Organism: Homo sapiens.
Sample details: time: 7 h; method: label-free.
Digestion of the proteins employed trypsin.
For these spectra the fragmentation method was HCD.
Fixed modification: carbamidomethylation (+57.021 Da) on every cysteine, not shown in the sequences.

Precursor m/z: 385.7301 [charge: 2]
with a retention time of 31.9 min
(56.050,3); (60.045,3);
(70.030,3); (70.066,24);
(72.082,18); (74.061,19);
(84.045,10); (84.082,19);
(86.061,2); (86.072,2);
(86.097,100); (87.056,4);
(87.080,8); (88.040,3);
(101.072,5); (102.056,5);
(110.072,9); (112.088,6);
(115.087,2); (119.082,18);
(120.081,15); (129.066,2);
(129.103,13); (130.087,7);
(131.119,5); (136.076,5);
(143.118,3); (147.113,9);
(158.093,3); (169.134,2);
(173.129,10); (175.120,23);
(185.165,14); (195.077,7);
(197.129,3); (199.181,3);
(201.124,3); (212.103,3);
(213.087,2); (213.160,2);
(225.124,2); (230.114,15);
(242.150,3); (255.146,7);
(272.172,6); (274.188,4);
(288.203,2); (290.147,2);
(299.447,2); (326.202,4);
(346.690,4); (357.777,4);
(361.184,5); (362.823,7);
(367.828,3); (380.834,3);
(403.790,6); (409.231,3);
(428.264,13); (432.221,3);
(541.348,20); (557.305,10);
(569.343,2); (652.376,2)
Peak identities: y1 +R = 175.120 | y2 +P = 272.172 | y4 +GV = 428.264 | y5 +L = 541.348 | b2 +TQ = 230.114 | y1-NH3 = 158.093 | y2-NH3 = 255.146 | y6-NH3 = 652.376 | b2-H2O = 212.103 | b2-NH3 = 213.087 | a1 = 74.061 | int(VP-CO) = 169.134 | int(VP) = 197.129 | int(QL) = 242.150 | imm(P) = 70.066 | imm(V) = 72.082 | imm(Q-NH3) = 84.045 | imm(L/I) = 86.097 | imm(Q) = 101.072 | imm(R-NH3) = 112.088
Proposed peptide: TQLGVPR
Probability correct: 95%
Competing matches: none in contention
Formula: C33H59N11O10
Cleavages seen: 4 of 6
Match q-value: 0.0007
Protein: Man(5)GlcNAc(2)-PP-dolichol translocation protein RFT1 (RFT1, Q96AA3)
Species: Homo sapiens
Observed mass: 769.446 Da